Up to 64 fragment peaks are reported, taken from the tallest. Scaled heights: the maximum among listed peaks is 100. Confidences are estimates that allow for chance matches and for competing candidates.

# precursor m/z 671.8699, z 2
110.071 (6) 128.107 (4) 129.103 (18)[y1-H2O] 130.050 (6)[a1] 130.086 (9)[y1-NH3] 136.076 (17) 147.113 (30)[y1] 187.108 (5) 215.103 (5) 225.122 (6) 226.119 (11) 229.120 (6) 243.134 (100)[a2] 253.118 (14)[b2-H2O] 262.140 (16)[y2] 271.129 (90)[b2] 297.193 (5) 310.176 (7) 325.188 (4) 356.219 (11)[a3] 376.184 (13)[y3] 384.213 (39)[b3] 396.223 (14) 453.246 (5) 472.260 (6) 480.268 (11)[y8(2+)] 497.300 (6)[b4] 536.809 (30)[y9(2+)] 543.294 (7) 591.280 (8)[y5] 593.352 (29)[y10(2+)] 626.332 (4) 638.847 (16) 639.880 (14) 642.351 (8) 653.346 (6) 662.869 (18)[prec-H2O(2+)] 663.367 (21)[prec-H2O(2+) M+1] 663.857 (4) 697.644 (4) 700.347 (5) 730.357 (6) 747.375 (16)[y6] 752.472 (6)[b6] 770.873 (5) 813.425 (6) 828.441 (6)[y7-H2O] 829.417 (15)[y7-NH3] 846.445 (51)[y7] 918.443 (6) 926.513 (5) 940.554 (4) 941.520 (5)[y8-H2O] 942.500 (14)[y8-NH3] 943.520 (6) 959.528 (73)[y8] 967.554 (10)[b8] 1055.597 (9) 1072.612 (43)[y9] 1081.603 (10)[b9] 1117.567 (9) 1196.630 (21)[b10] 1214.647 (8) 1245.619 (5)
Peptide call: (ac)-DLLIVRSQNDK (99%)
Modifications: acetylation on the N-terminus; Calculated mass: 1341.7252 Da; Neutral mass: 1341.725 Da; Stretches of unproven order: S7-Q8

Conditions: Sample source (organism): Homo sapiens. The proteins were cleaved with trypsin. The technique used to fragment the peptides was HCD.